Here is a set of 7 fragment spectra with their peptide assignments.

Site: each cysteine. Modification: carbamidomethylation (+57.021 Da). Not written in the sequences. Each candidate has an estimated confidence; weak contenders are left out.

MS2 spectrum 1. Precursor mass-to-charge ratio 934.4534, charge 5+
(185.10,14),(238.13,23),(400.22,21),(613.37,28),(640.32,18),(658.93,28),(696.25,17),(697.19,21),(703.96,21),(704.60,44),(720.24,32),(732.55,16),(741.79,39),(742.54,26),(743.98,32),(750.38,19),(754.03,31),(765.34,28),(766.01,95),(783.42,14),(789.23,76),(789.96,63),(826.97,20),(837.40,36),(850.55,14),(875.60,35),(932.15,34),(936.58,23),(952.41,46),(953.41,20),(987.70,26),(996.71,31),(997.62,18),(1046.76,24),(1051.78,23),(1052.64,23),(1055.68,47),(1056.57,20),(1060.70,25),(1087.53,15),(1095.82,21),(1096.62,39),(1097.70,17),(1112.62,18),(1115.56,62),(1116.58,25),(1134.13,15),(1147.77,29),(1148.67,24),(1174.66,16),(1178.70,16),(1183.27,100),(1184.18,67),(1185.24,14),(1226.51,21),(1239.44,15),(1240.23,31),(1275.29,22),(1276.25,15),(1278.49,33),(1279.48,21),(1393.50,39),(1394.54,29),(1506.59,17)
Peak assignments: {"185.10": "y1", "238.13": "b4^2", "400.22": "y3", "613.37": "y5", "750.38": "y6 or b6", "754.03": "y12^2", "789.23": "b21^3", "826.97": "b22^3", "837.40": "y7 or b7", "850.55": "b23^3", "875.60": "y14^2", "932.15": "y15^2", "952.41": "y8 or b8", "996.71": "y16^2", "1055.68": "b18^2", "1115.56": "y9", "1116.58": "y9 M+1", "1147.77": "b20^2", "1183.27": "b21^2", "1275.29": "b23^2", "1278.49": "y10", "1279.48": "y10 M+1", "1393.50": "y11", "1394.54": "y11 M+1", "1506.59": "y12"}
Top candidate: K[Label:13C(6)15N(2)]HEAFESDLAAHQDR[Label:13C(6)15N(4)]VEQIAAIAQELNELDYYDSHNVNTR[Label:13C(6)15N(4)] [firm, 99%]
PTMs: a heavy SILAC label on K1, a heavy SILAC label on R15 and a heavy SILAC label on R40
Formula: C181[13C]18H303N49[15N]10O70
Cleavages seen: 16 of 39
Neutral mass: 4667.231 Da

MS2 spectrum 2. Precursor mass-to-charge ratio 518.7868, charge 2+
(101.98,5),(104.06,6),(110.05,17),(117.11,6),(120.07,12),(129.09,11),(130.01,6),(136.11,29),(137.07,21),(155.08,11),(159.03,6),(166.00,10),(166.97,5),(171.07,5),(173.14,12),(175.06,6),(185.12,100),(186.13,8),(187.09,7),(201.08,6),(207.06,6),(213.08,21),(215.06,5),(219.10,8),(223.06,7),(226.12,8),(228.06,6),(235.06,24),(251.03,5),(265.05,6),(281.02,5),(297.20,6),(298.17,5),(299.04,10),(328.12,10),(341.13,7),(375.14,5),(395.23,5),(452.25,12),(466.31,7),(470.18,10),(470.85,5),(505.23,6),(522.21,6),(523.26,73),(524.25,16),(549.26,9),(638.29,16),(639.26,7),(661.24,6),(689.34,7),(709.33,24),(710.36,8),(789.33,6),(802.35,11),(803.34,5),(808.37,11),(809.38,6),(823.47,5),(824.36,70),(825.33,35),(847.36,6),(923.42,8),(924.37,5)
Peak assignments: {"185.12": "y1 or a2", "213.08": "b2", "328.12": "b3", "466.31": "y4", "505.23": "y5-H2O", "523.26": "y5", "524.25": "y5 M+1", "638.29": "y6", "639.26": "y6 M+1", "709.33": "y7", "710.36": "y7 M+1", "824.36": "y8", "825.33": "y8 M+1", "923.42": "y9", "924.37": "y9 M+1"}
Top candidate: LVDADGPLAR[Label:13C(6)15N(4)] [firm, 99%]
PTMs: a heavy SILAC label on R10
Formula: C38[13C]6H75N9[15N]4O15
Cleavages seen: 6 of 9
Neutral mass: 1035.559 Da

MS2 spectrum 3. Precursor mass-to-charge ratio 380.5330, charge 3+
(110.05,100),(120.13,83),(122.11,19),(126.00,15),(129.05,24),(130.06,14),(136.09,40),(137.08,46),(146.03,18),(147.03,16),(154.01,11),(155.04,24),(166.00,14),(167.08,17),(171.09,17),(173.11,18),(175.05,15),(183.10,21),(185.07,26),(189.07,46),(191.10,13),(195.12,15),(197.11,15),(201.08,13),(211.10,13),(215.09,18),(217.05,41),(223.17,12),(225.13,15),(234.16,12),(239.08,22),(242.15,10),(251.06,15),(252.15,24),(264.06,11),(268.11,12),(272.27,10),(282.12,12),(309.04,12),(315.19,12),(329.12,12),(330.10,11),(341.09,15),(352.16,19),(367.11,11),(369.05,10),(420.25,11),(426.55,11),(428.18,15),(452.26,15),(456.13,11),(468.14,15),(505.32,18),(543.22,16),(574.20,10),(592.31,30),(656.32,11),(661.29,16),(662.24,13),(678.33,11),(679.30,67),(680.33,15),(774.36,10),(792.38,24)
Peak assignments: {"110.05": "b2^2", "137.08": "y1-H2O", "155.04": "y1", "234.16": "y2-H2O", "252.15": "y2", "505.32": "y4", "592.31": "y5", "679.30": "y6", "680.33": "y6 M+1", "792.38": "y7"}
Top candidate: MSELSSSR[Label:13C(6)15N(4)]PK[Label:13C(6)15N(2)] [firm, 99%]
PTMs: a heavy SILAC label on R8 and a heavy SILAC label on K10
Formula: C33[13C]12H80N8[15N]6O17S
Cleavages seen: 7 of 9
Neutral mass: 1138.577 Da

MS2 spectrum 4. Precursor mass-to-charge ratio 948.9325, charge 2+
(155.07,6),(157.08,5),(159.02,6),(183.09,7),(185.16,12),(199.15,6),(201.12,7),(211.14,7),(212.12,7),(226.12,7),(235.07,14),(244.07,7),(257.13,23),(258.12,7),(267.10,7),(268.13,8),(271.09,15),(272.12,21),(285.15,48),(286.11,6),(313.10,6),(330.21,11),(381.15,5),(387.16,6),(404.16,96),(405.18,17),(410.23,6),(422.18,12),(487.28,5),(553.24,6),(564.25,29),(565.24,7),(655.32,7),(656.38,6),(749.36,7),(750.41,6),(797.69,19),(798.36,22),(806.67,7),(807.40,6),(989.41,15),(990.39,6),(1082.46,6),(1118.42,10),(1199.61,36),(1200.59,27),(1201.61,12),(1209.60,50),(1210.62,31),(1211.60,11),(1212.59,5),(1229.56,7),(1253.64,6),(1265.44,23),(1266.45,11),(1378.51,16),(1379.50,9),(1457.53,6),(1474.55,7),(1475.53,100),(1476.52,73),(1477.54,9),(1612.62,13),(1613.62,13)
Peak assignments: {"185.16": "y1", "257.13": "a2", "267.10": "b2-H2O", "268.13": "b2-NH3", "272.12": "y2", "285.15": "b2", "404.16": "b3-H2O", "405.18": "b3-H2O M+1", "422.18": "b3", "564.25": "y4", "565.24": "y4 M+1", "989.41": "y7", "990.39": "y7 M+1", "1118.42": "y8", "1265.44": "y9", "1266.45": "y9 M+1", "1378.51": "y10", "1379.50": "y10 M+1", "1457.53": "y11-H2O", "1475.53": "y11", "1476.52": "y11 M+1", "1612.62": "y12", "1613.62": "y12 M+1"}
Top candidate: HFHPLFEYFDYESR[Label:13C(6)15N(4)] [firm, 99%]
PTMs: a heavy SILAC label on R14
Formula: C85[13C]6H115N17[15N]4O24
Cleavages seen: 9 of 13
Neutral mass: 1895.850 Da

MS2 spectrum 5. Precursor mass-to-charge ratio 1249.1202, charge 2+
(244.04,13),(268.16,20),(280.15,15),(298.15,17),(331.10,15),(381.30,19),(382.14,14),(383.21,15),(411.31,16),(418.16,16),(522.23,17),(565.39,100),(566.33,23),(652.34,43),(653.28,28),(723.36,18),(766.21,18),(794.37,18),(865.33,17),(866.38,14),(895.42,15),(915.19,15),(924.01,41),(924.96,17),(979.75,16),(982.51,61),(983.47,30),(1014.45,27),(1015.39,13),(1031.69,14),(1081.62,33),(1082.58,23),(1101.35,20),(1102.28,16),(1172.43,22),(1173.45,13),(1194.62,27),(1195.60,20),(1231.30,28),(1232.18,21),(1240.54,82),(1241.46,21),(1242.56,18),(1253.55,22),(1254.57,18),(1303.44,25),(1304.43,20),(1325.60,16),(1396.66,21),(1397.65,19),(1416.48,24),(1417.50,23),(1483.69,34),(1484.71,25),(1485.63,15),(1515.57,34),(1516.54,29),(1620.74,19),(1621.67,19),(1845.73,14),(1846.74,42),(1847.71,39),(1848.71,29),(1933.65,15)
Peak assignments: {"244.04": "b3-H2O", "268.16": "y2", "331.10": "b4-H2O", "381.30": "y3", "418.16": "b5-H2O", "565.39": "y5", "566.33": "y5 M+1", "652.34": "y6", "723.36": "y7", "794.37": "y8", "895.42": "y9", "924.01": "y18^2", "982.51": "y10", "983.47": "y10 M+1", "1014.45": "b10", "1015.39": "b10 M+1", "1031.69": "y20^2", "1081.62": "y11", "1082.58": "y11 M+1", "1101.35": "b11", "1102.28": "b11 M+1", "1172.43": "b12", "1173.45": "b12 M+1", "1194.62": "y12", "1195.60": "y12 M+1", "1303.44": "b13", "1304.43": "b13 M+1", "1325.60": "y13", "1396.66": "y14", "1397.65": "y14 M+1", "1416.48": "b14", "1417.50": "b14 M+1", "1483.69": "y15", "1484.71": "y15 M+1", "1515.57": "b15", "1516.54": "b15 M+1", "1620.74": "y16", "1621.67": "y16 M+1", "1845.73": "b19", "1846.74": "y18", "1847.71": "y18 M+1"}
Top candidate: SSSSSSQPEHSAMLVSTAASPSLIK[Label:13C(6)15N(2)] [firm, 99%]
PTMs: a heavy SILAC label on K25
Formula: C97[13C]6H173N27[15N]2O40S
Cleavages seen: 16 of 24
Neutral mass: 2496.226 Da

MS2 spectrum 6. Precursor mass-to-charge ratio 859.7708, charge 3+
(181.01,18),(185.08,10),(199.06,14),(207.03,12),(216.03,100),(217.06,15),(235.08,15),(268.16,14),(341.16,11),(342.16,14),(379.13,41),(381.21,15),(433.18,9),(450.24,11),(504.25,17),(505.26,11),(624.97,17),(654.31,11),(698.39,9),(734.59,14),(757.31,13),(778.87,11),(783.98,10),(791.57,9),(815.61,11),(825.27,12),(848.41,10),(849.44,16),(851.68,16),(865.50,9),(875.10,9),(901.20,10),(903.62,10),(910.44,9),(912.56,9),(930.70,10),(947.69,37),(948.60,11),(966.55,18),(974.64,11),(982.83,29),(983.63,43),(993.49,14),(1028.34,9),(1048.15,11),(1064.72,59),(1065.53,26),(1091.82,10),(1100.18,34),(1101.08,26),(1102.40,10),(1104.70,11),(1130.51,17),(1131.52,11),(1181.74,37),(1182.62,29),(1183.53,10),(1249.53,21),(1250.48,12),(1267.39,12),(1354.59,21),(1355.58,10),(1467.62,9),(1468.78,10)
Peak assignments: {"216.03": "b2", "268.16": "y2", "379.13": "b3", "381.21": "y3", "450.24": "b4", "654.31": "y6", "734.59": "y13^2", "783.98": "b14-H2O^2", "848.41": "y15^2", "947.69": "y17^2", "982.83": "y18^2", "993.49": "y9", "1064.72": "y19^2", "1100.18": "y20^2", "1130.51": "y10", "1131.52": "y10 M+1", "1181.74": "y21^2", "1354.59": "y12", "1355.58": "y12 M+1", "1467.62": "y13", "1468.78": "y13 M+1"}
Top candidate: SQYAYAAQNLLSHHDSHSSVILK[Label:13C(6)15N(2)] [firm, 99%]
PTMs: a heavy SILAC label on K23
Formula: C107[13C]6H173N31[15N]2O36
Cleavages seen: 13 of 22
Neutral mass: 2576.291 Da

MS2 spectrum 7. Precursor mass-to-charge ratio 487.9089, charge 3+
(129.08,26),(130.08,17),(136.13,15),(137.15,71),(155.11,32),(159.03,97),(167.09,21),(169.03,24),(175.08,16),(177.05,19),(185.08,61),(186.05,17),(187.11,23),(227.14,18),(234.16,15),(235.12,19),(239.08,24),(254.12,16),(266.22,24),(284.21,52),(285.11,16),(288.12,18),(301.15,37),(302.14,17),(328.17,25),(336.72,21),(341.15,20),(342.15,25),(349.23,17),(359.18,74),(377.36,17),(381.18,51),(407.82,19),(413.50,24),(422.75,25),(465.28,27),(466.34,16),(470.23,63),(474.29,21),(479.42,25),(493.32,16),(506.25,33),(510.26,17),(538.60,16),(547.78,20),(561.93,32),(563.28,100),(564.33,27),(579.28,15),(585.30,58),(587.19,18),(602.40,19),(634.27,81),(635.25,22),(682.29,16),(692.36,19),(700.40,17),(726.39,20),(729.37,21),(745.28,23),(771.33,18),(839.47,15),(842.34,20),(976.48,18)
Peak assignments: {"136.13": "imm(Y)", "167.09": "y1-H2O", "169.03": "b2-NH3", "185.08": "y1", "254.12": "y2-H2O or y4^2", "341.15": "y3-H2O", "349.23": "b3", "359.18": "y3", "506.25": "y4", "563.28": "y5", "564.33": "y5 M+1", "587.19": "b5", "634.27": "y6", "635.25": "y6 M+1", "682.29": "b6-H2O", "700.40": "b6", "976.48": "y9"}
Top candidate: GQYHTLQAGFSSR[Label:13C(6)15N(4)] [firm, 99%]
PTMs: a heavy SILAC label on R13
Formula: C57[13C]6H94N16[15N]4O20
Cleavages seen: 9 of 12
Neutral mass: 1460.705 Da

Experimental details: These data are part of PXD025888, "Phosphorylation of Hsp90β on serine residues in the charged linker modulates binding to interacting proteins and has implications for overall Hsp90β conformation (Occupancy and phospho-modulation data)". Species of origin: Homo sapiens. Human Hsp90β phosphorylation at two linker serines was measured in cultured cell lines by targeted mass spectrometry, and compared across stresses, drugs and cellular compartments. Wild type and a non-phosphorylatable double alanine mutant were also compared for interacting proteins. Instrument used: Orbitrap Fusion. Fragment tolerance: 0.5 m/z.